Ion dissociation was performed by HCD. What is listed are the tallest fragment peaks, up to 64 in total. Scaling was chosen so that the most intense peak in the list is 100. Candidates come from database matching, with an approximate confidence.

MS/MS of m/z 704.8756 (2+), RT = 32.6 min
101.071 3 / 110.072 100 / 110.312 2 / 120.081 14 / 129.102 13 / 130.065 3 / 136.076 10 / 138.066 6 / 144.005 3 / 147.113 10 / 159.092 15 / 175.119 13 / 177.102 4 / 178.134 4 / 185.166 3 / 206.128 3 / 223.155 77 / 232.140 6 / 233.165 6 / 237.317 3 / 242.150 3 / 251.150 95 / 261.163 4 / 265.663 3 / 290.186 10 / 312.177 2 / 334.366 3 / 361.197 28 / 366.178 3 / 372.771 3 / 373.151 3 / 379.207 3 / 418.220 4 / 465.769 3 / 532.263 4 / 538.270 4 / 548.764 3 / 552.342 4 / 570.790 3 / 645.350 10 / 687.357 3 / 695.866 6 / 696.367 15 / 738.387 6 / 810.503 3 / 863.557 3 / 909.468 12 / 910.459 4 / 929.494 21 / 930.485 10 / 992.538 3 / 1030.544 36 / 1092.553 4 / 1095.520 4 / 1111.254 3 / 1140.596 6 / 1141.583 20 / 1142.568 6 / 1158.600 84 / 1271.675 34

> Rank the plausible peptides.
HLQTGNLLNWGR
Confidence: very high, 99%

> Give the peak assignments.
101.071: imm Q; 110.072: imm H; 159.092: imm W; 175.119: y1; 223.155: a2; 232.140: y2; 242.150: int. LQ; 251.150: b2; 361.197: b3-H2O; 379.207: b3; 418.220: y3; 532.263: y4; 645.350: y5; 695.866: parent-H2O++; 696.367: parent-NH3++; 929.494: y8; 1030.544: y9; 1140.596: y10-H2O; 1141.583: y10-NH3; 1158.600: y10; 1271.675: y11

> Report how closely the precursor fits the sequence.
Theory gives m/z 704.8758; the error is then -0.3 ppm.

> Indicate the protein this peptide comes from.
Glutamate--cysteine ligase regulatory subunit (GCLM, P48507), residues 19 to 30.

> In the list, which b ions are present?
b2 and b3.